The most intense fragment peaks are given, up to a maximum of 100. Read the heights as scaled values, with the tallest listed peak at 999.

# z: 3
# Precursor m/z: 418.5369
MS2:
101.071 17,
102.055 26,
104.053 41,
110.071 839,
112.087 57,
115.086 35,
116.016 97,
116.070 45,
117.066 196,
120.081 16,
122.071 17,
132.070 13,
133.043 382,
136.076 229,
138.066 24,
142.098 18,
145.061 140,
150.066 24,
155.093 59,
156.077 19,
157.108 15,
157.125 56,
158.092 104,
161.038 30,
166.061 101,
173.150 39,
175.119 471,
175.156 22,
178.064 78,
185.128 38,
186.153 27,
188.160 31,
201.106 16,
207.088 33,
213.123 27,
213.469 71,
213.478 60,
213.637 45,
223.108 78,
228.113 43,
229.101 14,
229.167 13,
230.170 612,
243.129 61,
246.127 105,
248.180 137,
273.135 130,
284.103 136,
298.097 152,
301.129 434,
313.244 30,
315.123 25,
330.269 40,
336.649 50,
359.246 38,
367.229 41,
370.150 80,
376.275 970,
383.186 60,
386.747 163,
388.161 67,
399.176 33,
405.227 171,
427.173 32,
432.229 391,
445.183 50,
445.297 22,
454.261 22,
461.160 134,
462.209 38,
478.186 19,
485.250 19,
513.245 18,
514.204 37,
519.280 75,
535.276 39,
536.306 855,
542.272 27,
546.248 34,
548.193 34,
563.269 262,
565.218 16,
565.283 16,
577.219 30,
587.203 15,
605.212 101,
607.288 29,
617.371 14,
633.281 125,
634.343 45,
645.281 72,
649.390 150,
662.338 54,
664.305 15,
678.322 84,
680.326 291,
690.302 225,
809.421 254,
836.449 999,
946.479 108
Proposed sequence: GSYHC[+57.0215]IC[+57.0215]K[+229.1629] [99%]
PTMs: carbamidomethylation on C5, carbamidomethylation on C7 and a TMT 6/10/11-plex tag on K8; Precursor mass error: -0.5 ppm; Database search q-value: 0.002; From protein: Fibrillin-1 (FBN1, P35555); Taxon: Homo sapiens; Order not fixed by the main ion series: G1-S2
Peak labels: immonium H 110.071 | a2 117.066 | immonium C(cam) 133.043 | immonium Y 136.076 | b2 145.061 | intact tag 230.170 | y1-NH3 359.246 | SYH-H2O internal 370.150 | y1 376.275 | SYH internal 388.161 | b4-H2O 427.173 | b4 445.183 | YHC[+57.0215] internal 461.160 | y2-NH3 519.280 | y2 536.306 | SYHC[+57.0215] internal 548.193 | a5 577.219 | b5-H2O 587.203 | b5 605.212 | y3 649.390 | y4 809.421 | y5 946.479

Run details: Organism: Homo sapiens. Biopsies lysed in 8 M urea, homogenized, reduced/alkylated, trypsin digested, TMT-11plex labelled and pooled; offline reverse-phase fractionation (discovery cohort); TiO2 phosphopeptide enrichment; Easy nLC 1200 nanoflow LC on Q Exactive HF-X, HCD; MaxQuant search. Conditions of this sample: material: esophageal biopsy; multiplexed: Barrett's esophagus, paired adjacent normal and non-Barrett's control biopsies. Protease used: trypsin. Measurements were performed with Q Exactive HF-X as the instrument. Where isotope peaks gave a fragment's charge, it was converted to its singly charged m/z.